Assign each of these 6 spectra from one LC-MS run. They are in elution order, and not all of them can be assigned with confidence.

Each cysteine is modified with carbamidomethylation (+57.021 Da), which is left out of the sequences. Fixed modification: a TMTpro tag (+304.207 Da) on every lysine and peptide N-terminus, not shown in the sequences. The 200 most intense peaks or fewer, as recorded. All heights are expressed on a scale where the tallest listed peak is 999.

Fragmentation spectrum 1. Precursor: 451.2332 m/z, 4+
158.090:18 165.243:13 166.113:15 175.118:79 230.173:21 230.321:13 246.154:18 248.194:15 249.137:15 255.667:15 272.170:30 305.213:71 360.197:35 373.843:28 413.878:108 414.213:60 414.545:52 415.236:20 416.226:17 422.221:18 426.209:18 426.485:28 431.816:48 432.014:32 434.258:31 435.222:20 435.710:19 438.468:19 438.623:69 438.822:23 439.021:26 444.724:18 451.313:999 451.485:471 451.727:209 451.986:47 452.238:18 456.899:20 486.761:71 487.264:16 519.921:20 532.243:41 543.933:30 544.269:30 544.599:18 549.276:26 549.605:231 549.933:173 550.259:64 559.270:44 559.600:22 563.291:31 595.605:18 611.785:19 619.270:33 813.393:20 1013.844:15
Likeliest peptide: EENRRPPSGDNAR 99%
Share of listed intensity explained: 19% | Bond coverage: 8 of 12 | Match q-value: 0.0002 | Protein: Elongin-A (ELOA, Q14241)
Ions assigned: 158.090 y1-NH3 | 175.118 y1 | 246.154 y2 | 305.213 tag ion | 360.197 y3 | 413.878 y11³⁺ | 414.213 y11³⁺+i | 414.545 y11³⁺+2i | 434.258 b1 | 456.899 y12³⁺ | 486.761 b5-NH3²⁺ | 487.264 b5-NH3²⁺+i | 532.243 y5 | 563.291 b2 | 619.270 y6 | 813.393 y8

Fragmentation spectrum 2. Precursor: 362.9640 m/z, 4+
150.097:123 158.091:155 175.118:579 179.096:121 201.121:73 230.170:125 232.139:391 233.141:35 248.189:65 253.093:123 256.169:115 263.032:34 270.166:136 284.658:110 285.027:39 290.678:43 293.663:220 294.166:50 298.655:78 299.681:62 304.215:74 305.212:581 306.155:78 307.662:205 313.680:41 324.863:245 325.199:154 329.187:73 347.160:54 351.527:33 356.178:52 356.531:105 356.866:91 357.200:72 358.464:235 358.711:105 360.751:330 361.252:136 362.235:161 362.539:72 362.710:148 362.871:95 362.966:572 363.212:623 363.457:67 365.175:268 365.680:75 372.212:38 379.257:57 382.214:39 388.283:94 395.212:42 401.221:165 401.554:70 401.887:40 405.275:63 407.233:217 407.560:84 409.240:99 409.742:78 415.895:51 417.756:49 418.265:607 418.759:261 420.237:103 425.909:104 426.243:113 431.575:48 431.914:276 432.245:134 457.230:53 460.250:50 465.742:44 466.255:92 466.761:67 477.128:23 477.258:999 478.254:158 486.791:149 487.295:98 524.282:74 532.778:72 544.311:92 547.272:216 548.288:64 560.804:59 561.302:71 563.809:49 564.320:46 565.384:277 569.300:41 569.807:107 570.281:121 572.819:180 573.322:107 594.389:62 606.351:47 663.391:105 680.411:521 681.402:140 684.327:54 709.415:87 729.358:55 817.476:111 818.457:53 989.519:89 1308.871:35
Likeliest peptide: DGHVERK 80%; alternatively other 20%
Ions assigned: 298.655 b3-H2O²⁺ | 304.215 y2²⁺ | 305.212 tag ion | 307.662 b3²⁺ | 324.863 y5³⁺ | 325.199 y5³⁺+i | 358.464 prec-H2O⁴⁺ | 358.711 prec-NH3⁴⁺ | 362.966 prec⁴⁺ | 418.265 y4²⁺ | 420.237 b1 | 477.258 b2 | 486.791 y5²⁺ | 487.295 y5²⁺+i

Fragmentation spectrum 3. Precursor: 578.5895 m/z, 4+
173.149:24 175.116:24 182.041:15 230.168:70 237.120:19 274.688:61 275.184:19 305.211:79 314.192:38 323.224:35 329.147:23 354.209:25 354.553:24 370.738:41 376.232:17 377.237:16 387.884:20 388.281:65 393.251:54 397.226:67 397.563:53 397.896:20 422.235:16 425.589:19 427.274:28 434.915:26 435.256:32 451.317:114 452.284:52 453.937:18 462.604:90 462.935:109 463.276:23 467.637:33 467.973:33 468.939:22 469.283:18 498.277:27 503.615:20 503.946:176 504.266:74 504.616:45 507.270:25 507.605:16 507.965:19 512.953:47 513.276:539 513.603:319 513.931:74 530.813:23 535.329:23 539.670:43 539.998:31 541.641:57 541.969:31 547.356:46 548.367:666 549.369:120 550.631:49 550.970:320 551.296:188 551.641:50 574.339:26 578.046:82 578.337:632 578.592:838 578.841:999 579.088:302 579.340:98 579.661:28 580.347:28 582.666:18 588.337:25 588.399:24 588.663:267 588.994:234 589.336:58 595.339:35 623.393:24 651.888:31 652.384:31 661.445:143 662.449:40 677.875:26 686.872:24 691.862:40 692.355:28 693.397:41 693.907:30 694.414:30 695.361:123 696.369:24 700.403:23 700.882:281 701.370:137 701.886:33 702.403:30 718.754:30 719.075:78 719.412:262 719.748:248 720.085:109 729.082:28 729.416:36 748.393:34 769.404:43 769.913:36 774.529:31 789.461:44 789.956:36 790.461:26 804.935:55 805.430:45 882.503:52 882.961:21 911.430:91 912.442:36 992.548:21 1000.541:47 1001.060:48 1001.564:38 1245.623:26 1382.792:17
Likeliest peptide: FQDTDGKHLLPK 99%
Share of listed intensity explained: 53% | Bond coverage: 8 of 11 | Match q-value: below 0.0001 | Protein: 6-phosphogluconate dehydrogenase, decarboxylating (PGD, P52209)
Ions assigned: 274.688 y2²⁺ | 305.211 tag ion | 451.317 y1 | 452.284 b1 | 467.637 y7³⁺ | 467.973 y7³⁺+i | 513.276 b8³⁺ | 539.670 y9³⁺ | 548.367 y2 | 549.369 y2+i | 550.970 b9³⁺ | 574.339 prec-NH3⁴⁺ | 578.592 prec⁴⁺ | 578.841 prec⁴⁺+i | 579.088 prec⁴⁺+2i | 579.340 prec⁴⁺+3i | 588.663 b10³⁺ | 588.994 b10³⁺+i | 661.445 y3 | 662.449 y3+i | 691.862 b7-H2O²⁺ | 692.355 b7-NH3²⁺ | 695.361 b3 | 696.369 b3+i | 700.882 b7²⁺ | 769.404 b8²⁺ | 769.913 b8²⁺+i | 774.529 y4 | 882.503 b10²⁺ | 911.430 b5

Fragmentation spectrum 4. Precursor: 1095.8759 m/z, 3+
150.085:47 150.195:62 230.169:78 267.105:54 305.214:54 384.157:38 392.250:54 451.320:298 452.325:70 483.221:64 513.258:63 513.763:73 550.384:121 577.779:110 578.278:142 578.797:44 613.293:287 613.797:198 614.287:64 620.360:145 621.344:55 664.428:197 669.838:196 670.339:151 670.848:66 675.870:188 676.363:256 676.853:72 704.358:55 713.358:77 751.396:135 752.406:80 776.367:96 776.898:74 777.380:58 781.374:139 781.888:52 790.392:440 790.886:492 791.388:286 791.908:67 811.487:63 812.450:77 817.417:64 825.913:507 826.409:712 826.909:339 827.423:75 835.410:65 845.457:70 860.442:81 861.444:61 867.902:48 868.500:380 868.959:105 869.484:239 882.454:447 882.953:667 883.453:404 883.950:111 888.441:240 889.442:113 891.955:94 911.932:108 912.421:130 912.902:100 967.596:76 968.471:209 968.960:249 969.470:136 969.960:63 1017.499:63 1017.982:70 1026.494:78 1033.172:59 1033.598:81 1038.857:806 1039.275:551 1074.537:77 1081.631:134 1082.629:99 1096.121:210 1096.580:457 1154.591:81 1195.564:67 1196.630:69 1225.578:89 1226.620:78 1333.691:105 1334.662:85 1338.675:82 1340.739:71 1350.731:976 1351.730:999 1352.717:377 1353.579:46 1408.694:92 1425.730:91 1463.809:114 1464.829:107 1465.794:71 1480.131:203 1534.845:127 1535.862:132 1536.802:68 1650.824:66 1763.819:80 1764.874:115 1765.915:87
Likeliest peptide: LMYEHNLQRTACNMTYGSFGGVK 90%
Share of listed intensity explained: 18% | Bond coverage: 7 of 22 | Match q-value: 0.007
Ions assigned: 305.214 tag ion | 451.320 y1 | 452.325 y1+i | 550.384 y2 | 664.428 y4 | 811.487 y5 | 968.471 b13²⁺ | 1074.537 b6-H2O | 1154.591 y18²⁺ | 1333.691 b8 | 1350.731 y10 | 1351.730 y10+i

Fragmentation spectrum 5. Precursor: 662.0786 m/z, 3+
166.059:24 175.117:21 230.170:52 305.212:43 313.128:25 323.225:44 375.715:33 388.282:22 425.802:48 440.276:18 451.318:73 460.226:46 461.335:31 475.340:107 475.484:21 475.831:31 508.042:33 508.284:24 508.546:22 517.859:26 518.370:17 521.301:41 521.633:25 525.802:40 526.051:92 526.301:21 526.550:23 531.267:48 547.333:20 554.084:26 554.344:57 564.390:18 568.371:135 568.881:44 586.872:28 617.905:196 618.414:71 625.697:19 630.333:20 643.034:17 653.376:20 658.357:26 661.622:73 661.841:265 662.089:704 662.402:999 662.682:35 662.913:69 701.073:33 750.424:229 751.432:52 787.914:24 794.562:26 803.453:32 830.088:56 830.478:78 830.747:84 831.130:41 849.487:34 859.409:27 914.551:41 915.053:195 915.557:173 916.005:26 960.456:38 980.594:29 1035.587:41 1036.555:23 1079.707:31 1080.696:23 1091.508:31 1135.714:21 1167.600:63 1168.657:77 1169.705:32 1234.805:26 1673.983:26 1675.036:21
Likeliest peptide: KLVWVPSDK 99%
Share of listed intensity explained: 19% | Bond coverage: 6 of 8 | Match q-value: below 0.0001
Ions assigned: 305.212 tag ion | 375.715 y4²⁺ | 425.802 b2²⁺ | 451.318 y1 | 475.340 b3²⁺ | 568.371 b4²⁺ | 617.905 b5²⁺ | 653.376 y3 | 750.424 y4 | 751.432 y4+i | 849.487 y5 | 1035.587 y6 | 1234.805 b5

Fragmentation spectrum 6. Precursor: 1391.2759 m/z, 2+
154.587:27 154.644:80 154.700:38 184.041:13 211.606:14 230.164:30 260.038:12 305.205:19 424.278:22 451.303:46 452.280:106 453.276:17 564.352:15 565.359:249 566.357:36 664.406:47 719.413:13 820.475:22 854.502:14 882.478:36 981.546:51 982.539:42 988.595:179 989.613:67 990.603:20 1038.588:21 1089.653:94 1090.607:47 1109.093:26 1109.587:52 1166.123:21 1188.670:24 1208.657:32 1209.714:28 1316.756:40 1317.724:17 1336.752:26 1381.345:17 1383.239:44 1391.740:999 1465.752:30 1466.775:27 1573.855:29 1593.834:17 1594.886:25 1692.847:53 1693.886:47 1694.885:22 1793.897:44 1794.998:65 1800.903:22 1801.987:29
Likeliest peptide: FLPGYVGGIQEGAVTPAGVVNK 90%
Share of listed intensity explained: 33% | Bond coverage: 11 of 21 | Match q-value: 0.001 | Protein: 7-dehydrocholesterol reductase (DHCR7, Q9UBM7)
Ions assigned: 424.278 a1 | 452.280 b1 | 565.359 b2 | 566.357 b2+i | 854.502 a5 | 882.478 b5 | 981.546 b6 | 988.595 y7 | 1038.588 b7 | 1089.653 y8 | 1109.093 y20²⁺ | 1109.587 y20²⁺+i | 1316.756 y11 | 1336.752 b10 | 1465.752 b11 | 1573.855 y13 | 1593.834 b13

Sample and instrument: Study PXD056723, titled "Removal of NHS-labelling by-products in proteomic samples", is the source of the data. The study's record names Homo sapiens and Bos taurus. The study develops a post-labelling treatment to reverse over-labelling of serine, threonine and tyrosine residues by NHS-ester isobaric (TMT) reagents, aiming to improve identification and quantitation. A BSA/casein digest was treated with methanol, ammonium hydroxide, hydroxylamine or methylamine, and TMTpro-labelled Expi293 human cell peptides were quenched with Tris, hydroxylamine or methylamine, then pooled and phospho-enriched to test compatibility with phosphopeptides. Conditions of this sample: strain: Expi293; material: cell line tryptic peptides; treatment: Tris quench. Proteolytic enzyme: trypsin. Tandem mass spectra were obtained on Orbitrap Ascend by means of HCD fragmentation.